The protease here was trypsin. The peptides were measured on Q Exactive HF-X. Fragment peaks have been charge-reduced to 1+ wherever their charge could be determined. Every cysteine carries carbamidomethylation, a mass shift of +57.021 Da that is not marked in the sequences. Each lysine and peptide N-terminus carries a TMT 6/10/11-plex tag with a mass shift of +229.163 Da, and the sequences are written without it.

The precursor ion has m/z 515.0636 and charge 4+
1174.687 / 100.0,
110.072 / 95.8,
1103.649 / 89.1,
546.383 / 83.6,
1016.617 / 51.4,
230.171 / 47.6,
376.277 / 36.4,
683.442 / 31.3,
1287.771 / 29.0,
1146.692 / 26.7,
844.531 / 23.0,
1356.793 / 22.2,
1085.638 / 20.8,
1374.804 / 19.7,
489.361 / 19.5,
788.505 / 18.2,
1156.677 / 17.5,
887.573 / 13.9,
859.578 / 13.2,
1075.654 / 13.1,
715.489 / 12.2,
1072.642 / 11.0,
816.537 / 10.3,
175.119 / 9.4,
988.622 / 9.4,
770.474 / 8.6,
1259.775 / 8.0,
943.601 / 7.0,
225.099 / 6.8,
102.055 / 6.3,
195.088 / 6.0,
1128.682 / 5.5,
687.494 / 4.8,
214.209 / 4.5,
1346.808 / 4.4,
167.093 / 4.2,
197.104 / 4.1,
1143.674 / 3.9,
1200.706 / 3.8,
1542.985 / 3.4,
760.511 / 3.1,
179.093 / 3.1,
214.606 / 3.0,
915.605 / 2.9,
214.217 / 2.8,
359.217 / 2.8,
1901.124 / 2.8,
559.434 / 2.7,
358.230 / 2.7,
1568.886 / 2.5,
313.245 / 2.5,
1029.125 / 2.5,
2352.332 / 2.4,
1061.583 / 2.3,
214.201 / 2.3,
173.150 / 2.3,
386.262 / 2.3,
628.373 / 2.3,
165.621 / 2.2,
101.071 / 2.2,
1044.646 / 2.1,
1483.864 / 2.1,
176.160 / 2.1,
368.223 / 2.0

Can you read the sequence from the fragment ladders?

The 4+ precursor ion, m/z 515.0636, has neutral mass 2056.225 Da.

y fragments, read from the C-terminus, starting with one water and one proton (19.018):
y1 376.277: +357.259 = K(+229.16)
y2 489.361: +113.084 = L/I
y3 546.383: +57.022 = G
y4 683.442: +137.059 = H
y5 770.474: +87.032 = S
Last y ion to whole peptide (MH+): 1286.76 = an unread stretch

b ladder, read from the N-terminal end, beginning with a proton (1.007):
b ion 788.505: +787.498 = an unread stretch
b ion 887.573: +99.068 = V
b ion 1016.617: +129.044 = E
b ion 1103.649: +87.032 = S
b ion 1174.687: +71.038 = A
b ion 1287.771: +113.084 = L/I
b ion 1374.804: +87.033 = S
b ion 1568.886: +194.082 = possibly G + H
From the final b ion to the full peptide (MH+, water subtracted): 470.34 = possibly K(+229.16) + L/I

Putting the steps together: {787.498}VESALSHGLK. This is not a full sequence. I and L are not distinguished.

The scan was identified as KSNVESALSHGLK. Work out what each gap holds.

[TMT6plex]-K[TMT6plex]SN accounts for the 787.498 gap (calc. 787.496).
Its calculated mass is 2056.225 Da, and the precursor gives 2056.225.

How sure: 99%
Matched peaks:
376.277,y_1+
489.361,y_2+
546.383,y_3+
683.442,y_4+
770.474,y_5+
788.505,b_3+
887.573,b_4+
1016.617,b_5+
1103.649,b_6+
1174.687,b_7+
1287.771,b_8+
1374.804,b_9+
1568.886,b_11+
1085.638,b_6-H2O+
1156.677,b_7-H2O+
1356.793,b_9-H2O+
559.434,a_1+
760.511,a_3+
859.578,a_4+
988.622,a_5+
1075.654,a_6+
1146.692,a_7+
1259.775,a_8+
1346.808,a_9+
1029.125,parent++
167.093,internal HG-CO
195.088,internal HG
197.104,internal SH-CO
225.099,internal SH
102.055,imm E
110.072,imm H
230.171,whole tag